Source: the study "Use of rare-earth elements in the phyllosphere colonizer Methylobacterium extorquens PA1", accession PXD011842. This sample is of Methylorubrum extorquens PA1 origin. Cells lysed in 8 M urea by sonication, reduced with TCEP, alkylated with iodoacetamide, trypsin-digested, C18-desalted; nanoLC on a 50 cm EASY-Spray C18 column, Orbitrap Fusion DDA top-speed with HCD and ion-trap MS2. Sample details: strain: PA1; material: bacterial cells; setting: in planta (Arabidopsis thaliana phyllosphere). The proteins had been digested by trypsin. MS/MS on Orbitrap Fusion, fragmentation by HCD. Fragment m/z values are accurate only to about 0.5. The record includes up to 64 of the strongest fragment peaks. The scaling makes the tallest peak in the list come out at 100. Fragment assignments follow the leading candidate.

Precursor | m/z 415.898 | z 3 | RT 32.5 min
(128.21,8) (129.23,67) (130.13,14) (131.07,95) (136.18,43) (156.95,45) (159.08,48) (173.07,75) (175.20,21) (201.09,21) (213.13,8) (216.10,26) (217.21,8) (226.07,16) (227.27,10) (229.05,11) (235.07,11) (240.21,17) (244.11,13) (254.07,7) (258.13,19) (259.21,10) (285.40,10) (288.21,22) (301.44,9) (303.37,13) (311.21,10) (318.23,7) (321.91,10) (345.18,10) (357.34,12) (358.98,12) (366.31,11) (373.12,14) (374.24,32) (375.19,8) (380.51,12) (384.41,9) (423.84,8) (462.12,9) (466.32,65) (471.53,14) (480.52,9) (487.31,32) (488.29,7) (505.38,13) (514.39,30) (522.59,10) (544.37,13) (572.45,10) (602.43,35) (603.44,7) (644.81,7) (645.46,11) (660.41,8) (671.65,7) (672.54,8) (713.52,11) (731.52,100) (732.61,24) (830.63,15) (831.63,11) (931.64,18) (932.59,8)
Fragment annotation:
  175.20 y1 +R
  303.37 y2 +K
  374.24 y3 +A
  487.31 y4 +I
  602.43 y5 +D
  731.52 y6 +E
  366.31 y6(2+)
  830.63 y7 +V
  931.64 y8 +T
  466.32 y8(2+)
  544.37 y10(2+) +GV
  159.08 b2 +SA
  216.10 b3 +G
  258.13 b6(2+) +VTV
  380.51 b8(2+) +ED
  131.07 a2
  375.19 y3 isotope
  488.29 y4 isotope
  603.44 y5 isotope
  732.61 y6 isotope
  831.63 y7 isotope
  932.59 y8 isotope
Proposed peptide: SAGVTVEDIAKR (prob. 0.99)
Modifications: none
Molecular formula: C52H92N16O19
Monoisotopic mass: 1244.6725 Da
Cleavages seen: 10 of 11
Protein: Glycine dehydrogenase (decarboxylating) (gcvP, A0AAX3WJE4)
Organism: Methylorubrum extorquens
Precursor neutral mass: 1244.672 Da
Order taken from the database: S1-A2